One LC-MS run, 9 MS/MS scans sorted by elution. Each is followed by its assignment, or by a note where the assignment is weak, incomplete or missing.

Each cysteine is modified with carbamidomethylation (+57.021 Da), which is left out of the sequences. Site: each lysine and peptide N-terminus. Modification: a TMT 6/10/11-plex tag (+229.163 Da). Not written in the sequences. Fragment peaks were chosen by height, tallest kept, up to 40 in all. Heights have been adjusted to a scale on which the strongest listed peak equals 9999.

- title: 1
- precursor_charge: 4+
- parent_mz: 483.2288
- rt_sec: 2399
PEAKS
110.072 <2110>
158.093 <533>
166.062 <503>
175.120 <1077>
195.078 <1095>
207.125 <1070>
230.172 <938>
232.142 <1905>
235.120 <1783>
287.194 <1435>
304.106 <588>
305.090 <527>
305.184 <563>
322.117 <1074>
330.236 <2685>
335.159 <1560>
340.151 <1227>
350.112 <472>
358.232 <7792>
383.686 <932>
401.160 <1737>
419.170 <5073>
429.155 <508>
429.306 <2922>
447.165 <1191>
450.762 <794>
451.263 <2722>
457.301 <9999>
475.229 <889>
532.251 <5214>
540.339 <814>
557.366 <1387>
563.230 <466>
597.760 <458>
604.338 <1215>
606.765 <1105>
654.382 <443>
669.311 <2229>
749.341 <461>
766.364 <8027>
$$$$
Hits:
- GAVM[+15.9949]NPN[-17.0265]DHPHGGGEGR, 0.60
- GAVM[+15.9949]N[-17.0265]PNDHPHGGGEGR, 0.10
The site of the modification is ambiguous.
Matched peaks, taking the likeliest candidate: 110.072: immonium H; 158.093: y1-NH3; 175.120: y1; 195.078: int(PN[-17.0265]); 207.125: int(HP-CO); 230.172: intact tag; 232.142: y2; 235.120: int(HP); 287.194: b1; 330.236: a2; 335.159: y7^2+; 340.151: y10^3+; 350.112: int(N[-17.0265]DH); 358.232: b2; 383.686: y8^2+; 429.306: a3; 447.165: int(PN[-17.0265]DH); 457.301: b3; 475.229: y5; 532.251: y6; 540.339: b4-CH4SO; 597.760: y12-H2O^2+; 604.338: b4; 606.765: y12^2+; 654.382: b5-CH4SO; 669.311: y7; 749.341: y8-NH3; 766.364: y8

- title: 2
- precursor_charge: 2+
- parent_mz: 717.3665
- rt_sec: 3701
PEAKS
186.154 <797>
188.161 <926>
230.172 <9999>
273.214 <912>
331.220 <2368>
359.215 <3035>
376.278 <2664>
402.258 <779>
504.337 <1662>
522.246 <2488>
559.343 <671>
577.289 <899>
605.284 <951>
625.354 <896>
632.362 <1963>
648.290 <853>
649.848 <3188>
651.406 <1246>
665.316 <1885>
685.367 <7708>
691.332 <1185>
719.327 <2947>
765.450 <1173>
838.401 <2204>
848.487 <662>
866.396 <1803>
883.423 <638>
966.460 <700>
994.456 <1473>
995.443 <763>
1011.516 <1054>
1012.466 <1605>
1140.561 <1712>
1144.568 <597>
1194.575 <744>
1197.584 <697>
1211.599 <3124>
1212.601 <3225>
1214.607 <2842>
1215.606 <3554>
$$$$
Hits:
- EM[+31.9898]M[+15.9949]NFQK, 0.90
Precursor error: +6.2 ppm
Matched peaks: 230.172: intact tag; 331.220: a1; 359.215: b1; 376.278: y1; 504.337: y2; 522.246: b2; 605.284: b3-CH4SO; 651.406: y3; 685.367: parent-CH4SO^2+; 719.327: b4-CH4SO; 765.450: y4; 848.487: y5-CH4SO; 866.396: b5-CH4SO; 994.456: b6-CH4SO; 1011.516: y6-CH4SO

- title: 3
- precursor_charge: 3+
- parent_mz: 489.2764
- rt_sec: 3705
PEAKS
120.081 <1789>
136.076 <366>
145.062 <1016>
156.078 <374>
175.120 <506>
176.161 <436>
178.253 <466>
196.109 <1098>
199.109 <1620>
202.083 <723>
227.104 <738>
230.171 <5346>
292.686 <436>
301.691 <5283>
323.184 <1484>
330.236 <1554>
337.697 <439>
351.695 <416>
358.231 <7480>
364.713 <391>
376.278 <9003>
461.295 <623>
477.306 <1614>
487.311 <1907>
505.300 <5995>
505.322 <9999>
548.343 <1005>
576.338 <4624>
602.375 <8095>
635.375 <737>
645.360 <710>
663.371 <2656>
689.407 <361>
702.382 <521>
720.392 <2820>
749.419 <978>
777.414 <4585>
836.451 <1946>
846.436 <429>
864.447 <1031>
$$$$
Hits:
- QFASGGSPQ[+0.9840]K, 0.99
Precursor error: +6.5 ppm
Matched peaks: 120.081: immonium F; 145.062: int(SG); 199.109: int(PQ[+0.9840]-CO); 202.083: int(SGG); 227.104: int(PQ[+0.9840]); 230.171: intact tag; 301.691: y3^2+; 330.236: a1; 358.231: b1; 364.713: y5-H2O^2+; 376.278: y1; 477.306: a2; 487.311: y2-H2O; 505.300: b2; 505.322: y2; 548.343: a3; 576.338: b3; 602.375: y3; 635.375: a4; 645.360: b4-H2O; 663.371: b4; 689.407: y4; 702.382: b5-H2O; 720.392: b5; 749.419: a6; 777.414: b6; 836.451: a7; 846.436: b7-H2O; 864.447: b7

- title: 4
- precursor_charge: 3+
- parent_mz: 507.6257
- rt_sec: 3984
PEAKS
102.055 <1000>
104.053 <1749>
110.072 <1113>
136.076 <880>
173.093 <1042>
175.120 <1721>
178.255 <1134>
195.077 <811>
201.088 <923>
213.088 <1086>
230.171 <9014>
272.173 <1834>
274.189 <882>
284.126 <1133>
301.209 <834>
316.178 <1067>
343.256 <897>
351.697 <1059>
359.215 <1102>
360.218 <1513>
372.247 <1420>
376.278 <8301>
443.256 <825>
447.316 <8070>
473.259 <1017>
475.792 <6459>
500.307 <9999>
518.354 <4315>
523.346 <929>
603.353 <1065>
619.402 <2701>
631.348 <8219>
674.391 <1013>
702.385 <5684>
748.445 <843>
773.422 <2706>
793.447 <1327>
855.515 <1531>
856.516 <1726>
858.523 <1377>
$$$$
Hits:
- AAQMAAETAAK, 0.99
Precursor error: +7.8 ppm; Cleavage: one end was not made by the enzyme
Matched peaks: 102.055: immonium E; 104.053: immonium M; 173.093: int(TA); 201.088: int(AE); 230.171: intact tag; 301.209: b1; 372.247: b2; 376.278: y1; 447.316: y2; 500.307: b3; 518.354: y3; 603.353: a4; 619.402: y4; 631.348: b4; 674.391: a5; 702.385: b5; 748.445: y5; 773.422: b6

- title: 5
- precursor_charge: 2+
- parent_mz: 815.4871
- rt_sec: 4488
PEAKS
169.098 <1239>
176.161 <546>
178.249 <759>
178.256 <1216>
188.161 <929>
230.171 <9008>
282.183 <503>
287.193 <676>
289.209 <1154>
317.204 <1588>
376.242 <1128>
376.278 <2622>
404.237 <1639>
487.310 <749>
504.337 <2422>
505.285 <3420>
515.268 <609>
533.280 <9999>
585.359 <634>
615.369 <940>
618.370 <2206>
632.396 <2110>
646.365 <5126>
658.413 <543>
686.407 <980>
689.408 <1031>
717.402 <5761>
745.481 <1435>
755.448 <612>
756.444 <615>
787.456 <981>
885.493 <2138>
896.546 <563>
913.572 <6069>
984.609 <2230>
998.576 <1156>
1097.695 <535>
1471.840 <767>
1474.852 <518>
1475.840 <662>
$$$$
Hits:
- SSEIAPALQQK, 0.99
Precursor error: +5.7 ppm; Cleavage: one end was not made by the enzyme
Matched peaks: 169.098: int(AP); 230.171: intact tag; 282.183: int(IAP); 289.209: a1; 317.204: b1; 376.242: a2; 376.278: y1; 404.237: b2; 487.310: y2-NH3; 504.337: y2; 505.285: a3; 515.268: b3-H2O; 533.280: b3; 615.369: y3-NH3; 618.370: a4; 632.396: y3; 646.365: b4; 689.408: a5; 717.402: b5; 745.481: y4; 885.493: b7; 896.546: y6-NH3; 913.572: y6; 984.609: y7; 998.576: b8; 1097.695: y8

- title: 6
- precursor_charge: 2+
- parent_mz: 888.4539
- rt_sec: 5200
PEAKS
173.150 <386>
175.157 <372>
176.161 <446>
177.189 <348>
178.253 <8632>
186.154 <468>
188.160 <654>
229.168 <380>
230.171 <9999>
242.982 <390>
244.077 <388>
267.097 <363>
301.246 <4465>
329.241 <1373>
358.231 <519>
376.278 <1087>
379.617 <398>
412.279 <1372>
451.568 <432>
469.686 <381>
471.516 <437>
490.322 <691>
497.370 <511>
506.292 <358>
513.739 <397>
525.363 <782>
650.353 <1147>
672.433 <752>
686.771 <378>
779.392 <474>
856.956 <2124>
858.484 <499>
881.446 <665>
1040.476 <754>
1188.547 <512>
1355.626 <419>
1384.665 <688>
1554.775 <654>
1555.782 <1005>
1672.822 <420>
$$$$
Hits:
- VMLYCTECNK, 0.90
Precursor error: +6.2 ppm; Cleavage: one end was not made by the enzyme
Matched peaks: 230.171: intact tag; 301.246: a1; 329.241: b1; 376.278: y1; 490.322: y2; 650.353: y3; 779.392: y4; 1040.476: y6

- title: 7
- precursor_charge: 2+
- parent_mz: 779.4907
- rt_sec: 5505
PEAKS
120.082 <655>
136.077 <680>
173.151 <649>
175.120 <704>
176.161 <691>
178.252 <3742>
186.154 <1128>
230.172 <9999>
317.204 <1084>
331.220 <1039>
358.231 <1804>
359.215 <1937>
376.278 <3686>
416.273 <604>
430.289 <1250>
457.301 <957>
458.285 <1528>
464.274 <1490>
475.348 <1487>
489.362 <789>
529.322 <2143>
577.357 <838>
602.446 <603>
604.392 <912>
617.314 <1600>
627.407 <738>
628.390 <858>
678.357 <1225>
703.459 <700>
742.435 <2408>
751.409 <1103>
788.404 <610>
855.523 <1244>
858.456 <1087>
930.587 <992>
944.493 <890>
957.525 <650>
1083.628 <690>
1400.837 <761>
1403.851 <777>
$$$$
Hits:
- Q[+0.9840]VAVNIVEVK, 0.98
Precursor error: +8.0 ppm
Matched peaks: 230.172: intact tag; 331.220: a1; 359.215: b1; 376.278: y1; 430.289: a2; 458.285: b2; 475.348: y2; 529.322: b3; 604.392: y3; 628.390: b4; 703.459: y4; 742.435: b5; 855.523: b6; 930.587: y6; 1083.628: b8

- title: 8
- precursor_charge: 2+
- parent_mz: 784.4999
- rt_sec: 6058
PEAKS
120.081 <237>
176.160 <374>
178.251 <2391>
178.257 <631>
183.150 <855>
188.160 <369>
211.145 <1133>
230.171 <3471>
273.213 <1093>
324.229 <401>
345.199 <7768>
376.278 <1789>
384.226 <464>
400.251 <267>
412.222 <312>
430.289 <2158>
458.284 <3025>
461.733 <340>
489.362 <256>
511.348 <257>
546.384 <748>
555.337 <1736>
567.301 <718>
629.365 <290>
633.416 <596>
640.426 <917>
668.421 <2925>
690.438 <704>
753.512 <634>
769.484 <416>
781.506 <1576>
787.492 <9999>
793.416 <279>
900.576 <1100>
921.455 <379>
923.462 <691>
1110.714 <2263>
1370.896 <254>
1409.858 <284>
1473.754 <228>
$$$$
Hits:
- DIPIIPGSGLK, 0.99
Precursor error: +6.5 ppm; Cleavage: one end was not made by the enzyme
Matched peaks: 183.150: int(IP-CO); 211.145: int(IP); 230.171: intact tag; 324.229: int(IPI); 345.199: b1; 376.278: y1; 412.222: int(PGSGL); 430.289: a2; 458.284: b2; 489.362: y2; 546.384: y3; 555.337: b3; 633.416: y4; 640.426: a4; 668.421: b4; 690.438: y5; 753.512: a5; 769.484: y6-H2O; 781.506: b5; 787.492: y6; 900.576: y7; 1110.714: y9

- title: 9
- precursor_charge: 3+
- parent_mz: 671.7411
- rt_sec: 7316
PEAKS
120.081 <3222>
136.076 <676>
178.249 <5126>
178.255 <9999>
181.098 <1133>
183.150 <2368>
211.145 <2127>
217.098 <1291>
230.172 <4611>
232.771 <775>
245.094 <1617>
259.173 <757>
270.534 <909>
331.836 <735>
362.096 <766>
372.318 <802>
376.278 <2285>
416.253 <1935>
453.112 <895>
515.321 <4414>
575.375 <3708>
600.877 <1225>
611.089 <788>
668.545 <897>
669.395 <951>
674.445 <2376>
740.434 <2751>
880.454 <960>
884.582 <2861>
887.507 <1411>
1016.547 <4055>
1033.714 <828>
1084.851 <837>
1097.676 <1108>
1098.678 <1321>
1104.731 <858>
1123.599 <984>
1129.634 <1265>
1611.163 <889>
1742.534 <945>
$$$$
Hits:
- WVPGAFEIPLVAQK, 0.99
Precursor error: +7.4 ppm; Cleavage: one end was not made by the enzyme
Matched peaks: 120.081: immonium F; 183.150: int(IP-CO); 211.145: int(IP); 230.172: intact tag; 376.278: y1; 416.253: b1; 515.321: b2; 575.375: y3; 669.395: b4; 674.445: y4; 740.434: b5; 884.582: y6; 887.507: b6; 1016.547: b7; 1129.634: b8

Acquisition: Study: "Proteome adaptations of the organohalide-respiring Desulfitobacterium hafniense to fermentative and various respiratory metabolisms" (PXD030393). Source species: Desulfitobacterium hafniense DCB-2. Sample conditions: strain: DCB-2; material: cells; extract: OFF-Gel peptide fraction; fraction: 07. The enzyme used for digestion was trypsin. Recorded with HCD fragmentation (instrument: Orbitrap Fusion Lumos).